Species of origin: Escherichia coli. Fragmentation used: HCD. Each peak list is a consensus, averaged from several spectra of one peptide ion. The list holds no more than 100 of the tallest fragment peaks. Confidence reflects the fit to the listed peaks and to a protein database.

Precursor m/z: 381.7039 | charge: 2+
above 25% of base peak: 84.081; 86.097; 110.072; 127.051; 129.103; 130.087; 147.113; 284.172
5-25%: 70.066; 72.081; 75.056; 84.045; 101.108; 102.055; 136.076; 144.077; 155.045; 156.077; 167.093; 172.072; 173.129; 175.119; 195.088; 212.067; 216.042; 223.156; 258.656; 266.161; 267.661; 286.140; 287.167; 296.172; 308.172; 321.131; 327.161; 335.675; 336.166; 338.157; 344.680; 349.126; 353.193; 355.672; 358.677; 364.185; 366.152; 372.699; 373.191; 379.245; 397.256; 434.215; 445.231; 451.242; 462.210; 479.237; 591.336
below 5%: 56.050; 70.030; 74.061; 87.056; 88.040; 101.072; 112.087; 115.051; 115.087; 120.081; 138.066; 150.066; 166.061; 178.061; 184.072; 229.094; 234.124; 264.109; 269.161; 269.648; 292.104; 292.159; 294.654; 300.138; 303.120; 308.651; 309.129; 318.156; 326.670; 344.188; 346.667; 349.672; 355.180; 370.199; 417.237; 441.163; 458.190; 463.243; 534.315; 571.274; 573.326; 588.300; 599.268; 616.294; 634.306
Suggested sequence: GNGHLHK [99%]
Mods: none | Molecular formula: C32H51N13O9 | Calculated mass: 761.3933 Da | Share of listed intensity explained: 62% | Backbone bonds with an ion: 6 of 6 | Protein's organism: Escherichia coli | Order not fixed by the main ion series: none
Explained peaks: 84.08 = K-17 immonium | 86.10 = L/I immonium | 87.06 = N immonium | 101.11 = K immonium | 110.07 = H immonium | 129.10 = y1-18 | 130.09 = y1-17 | 144.08 = a2 | 147.11 = y1 | 155.05 = b2-17 | 172.07 = b2 | 212.07 = b3-17 | 229.09 = b3 | 266.16 = y2-18 | 267.66 = y4^2+ | 284.17 = y2 | 296.17 = y5^2+ | 300.14 = b6-17^2+ | 308.17 = GHL internal | 308.65 = b6^2+ | 309.13 = NGH internal | 338.16 = a4 | 344.68 = y6-17^2+ | 349.13 = b4-17 | 353.19 = y6^2+ | 366.15 = b4 | 372.70 = parent-18^2+ | 373.19 = parent-17^2+ | 379.25 = y3-18 | 397.26 = y3 | 445.23 = GHLH internal | 451.24 = a5 | 462.21 = b5-17 | 479.24 = b5 | 534.32 = y4 | 588.30 = a6 | 591.34 = y5 | 599.27 = b6-17 | 616.29 = b6